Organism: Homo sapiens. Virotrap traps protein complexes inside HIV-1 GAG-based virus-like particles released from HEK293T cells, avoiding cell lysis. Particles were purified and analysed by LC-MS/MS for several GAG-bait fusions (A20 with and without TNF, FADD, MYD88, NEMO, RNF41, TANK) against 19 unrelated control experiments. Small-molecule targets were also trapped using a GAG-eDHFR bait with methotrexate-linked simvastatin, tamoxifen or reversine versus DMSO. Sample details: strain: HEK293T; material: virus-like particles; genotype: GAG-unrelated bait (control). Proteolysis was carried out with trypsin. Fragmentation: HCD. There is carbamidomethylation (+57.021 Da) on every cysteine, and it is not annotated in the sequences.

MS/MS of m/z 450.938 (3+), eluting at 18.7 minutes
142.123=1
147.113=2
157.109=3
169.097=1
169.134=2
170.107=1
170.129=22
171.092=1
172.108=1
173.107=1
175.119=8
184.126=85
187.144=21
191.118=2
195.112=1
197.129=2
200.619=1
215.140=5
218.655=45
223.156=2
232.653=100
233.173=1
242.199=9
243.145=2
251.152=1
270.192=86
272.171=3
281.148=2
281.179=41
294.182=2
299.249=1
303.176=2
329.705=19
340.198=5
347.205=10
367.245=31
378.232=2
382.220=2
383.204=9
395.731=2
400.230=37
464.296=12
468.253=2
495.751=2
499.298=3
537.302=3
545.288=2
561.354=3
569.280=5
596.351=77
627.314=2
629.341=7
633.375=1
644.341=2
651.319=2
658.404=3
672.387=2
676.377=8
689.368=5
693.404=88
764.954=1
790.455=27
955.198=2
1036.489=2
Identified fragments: 175.119 = y1, 303.176 = y3, 400.230 = y4, 200.619 = y4^2, 499.298 = y5, 596.351 = y6, 693.404 = y7, 347.205 = y7^2, 790.455 = y8, 395.731 = y8^2, 270.192 = b2, 367.245 = b3, 184.126 = b3^2, 464.296 = b4, 232.653 = b4^2, 561.354 = b5, 281.179 = b5^2, 658.404 = b6, 329.705 = b6^2, 378.232 = b7^2, 157.109 = y1-H2O, 382.220 = y4-H2O, 383.204 = y4-NH3, 676.377 = y7-NH3, 272.171 = b5-H2O^2, 242.199 = a2, 169.097 = int PA, 169.134 = int PV-CO, 195.112 = int PP, 197.129 = int PV, 294.182 = int PPV
Possible peptides:
* RIPPPPPPVPAGR [0.99]
Calculated monoisotopic mass: 1349.7932 Da
Cleavages seen: 10 of 12
Protein match: Vacuolar protein sorting-associated protein 37B (VPS37B, Q9H9H4)
Location: 206-218
Measured neutral mass: 1349.792 Da
Residues whose order the peaks leave open: R1-I2, A11-G12